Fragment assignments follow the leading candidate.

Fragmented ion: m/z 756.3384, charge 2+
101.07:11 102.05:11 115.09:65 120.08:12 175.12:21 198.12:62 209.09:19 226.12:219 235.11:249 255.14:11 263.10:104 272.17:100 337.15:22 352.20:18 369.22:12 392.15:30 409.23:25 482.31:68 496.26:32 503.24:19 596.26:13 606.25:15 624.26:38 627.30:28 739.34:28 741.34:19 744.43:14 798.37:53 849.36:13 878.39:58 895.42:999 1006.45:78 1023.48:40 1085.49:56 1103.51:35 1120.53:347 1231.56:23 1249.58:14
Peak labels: none made
Top hit: unknown

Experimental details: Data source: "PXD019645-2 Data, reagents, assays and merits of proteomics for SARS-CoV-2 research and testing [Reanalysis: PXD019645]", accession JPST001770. Proteolytic enzyme: trypsin. Instrument for these spectra: Orbitrap Fusion Lumos.